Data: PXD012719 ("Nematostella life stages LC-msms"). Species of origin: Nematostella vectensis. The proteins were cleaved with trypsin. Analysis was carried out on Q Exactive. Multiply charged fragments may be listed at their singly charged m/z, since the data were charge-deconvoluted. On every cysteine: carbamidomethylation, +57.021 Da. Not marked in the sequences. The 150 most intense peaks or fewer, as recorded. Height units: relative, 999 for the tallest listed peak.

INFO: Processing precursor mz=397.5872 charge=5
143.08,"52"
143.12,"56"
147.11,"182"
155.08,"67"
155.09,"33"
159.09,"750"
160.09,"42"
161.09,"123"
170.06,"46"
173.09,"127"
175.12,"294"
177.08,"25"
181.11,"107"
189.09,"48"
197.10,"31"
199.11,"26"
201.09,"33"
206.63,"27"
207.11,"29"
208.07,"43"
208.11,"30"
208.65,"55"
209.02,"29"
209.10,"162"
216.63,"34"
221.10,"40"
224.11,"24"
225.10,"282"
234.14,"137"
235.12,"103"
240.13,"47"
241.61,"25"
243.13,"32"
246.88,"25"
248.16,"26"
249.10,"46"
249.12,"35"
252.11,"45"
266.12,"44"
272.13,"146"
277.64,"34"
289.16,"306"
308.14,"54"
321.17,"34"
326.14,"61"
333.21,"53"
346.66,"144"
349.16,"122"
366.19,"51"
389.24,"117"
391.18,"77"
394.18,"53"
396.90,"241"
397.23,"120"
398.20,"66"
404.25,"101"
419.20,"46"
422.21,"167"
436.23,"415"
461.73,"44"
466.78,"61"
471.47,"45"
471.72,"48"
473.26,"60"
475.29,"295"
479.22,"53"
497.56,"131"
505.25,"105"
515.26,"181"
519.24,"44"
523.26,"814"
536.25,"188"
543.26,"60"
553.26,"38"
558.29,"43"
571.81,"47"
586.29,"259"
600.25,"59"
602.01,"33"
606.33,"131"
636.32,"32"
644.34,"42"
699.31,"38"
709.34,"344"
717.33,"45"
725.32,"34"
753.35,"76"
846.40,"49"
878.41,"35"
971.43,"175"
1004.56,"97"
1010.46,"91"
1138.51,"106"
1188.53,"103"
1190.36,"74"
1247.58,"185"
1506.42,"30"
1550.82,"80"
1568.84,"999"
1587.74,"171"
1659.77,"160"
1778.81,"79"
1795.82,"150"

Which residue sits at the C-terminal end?
R, arginine.

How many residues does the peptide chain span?
The peptide is 16 residues long.

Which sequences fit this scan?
{"TSHAPHNHQQHWSFNR": "very strong"}

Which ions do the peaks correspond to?
175.12 → y1+
289.16 → y2+
436.23 → y3+
523.26 → y4+
709.34 → y5+
846.40 → y6+
497.56 → y11+++
1587.74 → y12+
1795.82 → y14+
189.09 → b2+
326.14 → b3+
249.12 → b7+++
1010.46 → b9+
1138.51 → b10+
272.13 → y2-NH3+
419.20 → y3-NH3+
505.25 → y4-H2O+
346.66 → y5-NH3++
479.22 → y7-NH3++
543.26 → y8-NH3++
1778.81 → y14-NH3+
308.14 → b3-H2O+
161.09 → a2+
394.18 → p-NH3^5
181.11 → internal-HA-CO
197.10 → internal-SH-CO
209.10 → internal-HA
224.11 → internal-HN-CO
225.10 → internal-SH
235.12 → internal-PH
252.11 → internal-HN
266.12 → internal-HQ
349.16 → internal-PHN
159.09 → imm W
160.09 → imm W isotope

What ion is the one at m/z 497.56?
The m/z 497.56 peak is y11+++, meaning the last 11 residues (HNHQQHWSFNR), charge 3+.